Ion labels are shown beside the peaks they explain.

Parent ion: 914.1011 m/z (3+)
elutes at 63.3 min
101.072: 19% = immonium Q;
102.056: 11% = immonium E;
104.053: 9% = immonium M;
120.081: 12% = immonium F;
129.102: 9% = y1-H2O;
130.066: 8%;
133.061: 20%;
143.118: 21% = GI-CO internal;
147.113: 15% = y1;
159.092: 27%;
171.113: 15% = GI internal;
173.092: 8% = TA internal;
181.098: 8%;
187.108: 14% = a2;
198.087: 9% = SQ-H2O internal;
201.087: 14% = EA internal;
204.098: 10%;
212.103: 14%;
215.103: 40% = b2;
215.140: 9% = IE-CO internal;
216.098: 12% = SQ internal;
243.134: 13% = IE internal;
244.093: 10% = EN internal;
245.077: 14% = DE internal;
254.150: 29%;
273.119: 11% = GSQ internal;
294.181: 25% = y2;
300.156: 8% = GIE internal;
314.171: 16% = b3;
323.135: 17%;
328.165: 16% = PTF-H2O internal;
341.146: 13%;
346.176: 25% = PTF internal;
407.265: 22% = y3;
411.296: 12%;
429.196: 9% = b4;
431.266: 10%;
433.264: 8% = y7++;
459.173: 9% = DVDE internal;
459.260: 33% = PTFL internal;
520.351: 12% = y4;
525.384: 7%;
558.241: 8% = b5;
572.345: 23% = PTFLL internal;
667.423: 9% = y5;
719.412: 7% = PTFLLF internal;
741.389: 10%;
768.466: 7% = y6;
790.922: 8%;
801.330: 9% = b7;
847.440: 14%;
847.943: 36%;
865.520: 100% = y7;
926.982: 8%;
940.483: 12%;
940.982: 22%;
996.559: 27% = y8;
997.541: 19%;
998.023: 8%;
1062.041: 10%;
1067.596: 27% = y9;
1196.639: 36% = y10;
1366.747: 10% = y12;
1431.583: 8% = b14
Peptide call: VDVDENEETAGSQGIEAMPTFLLFK (90%)
PTMs: none; Theoretical neutral mass: 2739.2949 Da; Precursor error: -4.9 ppm; Bond coverage: 17 of 24; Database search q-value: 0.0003; Neutral mass: 2739.281 Da; Order not shown by the fragments: V1-D2, N6-E7, E8-Q13

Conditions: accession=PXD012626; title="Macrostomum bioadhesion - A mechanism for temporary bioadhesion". Sample origin: Macrostomum lignano. The sample: strain: DV1; material: tail tissue; extract: deglycosylated. The digestion used trypsin. The instrument was Q Exactive, and the fragmentation method was HCD.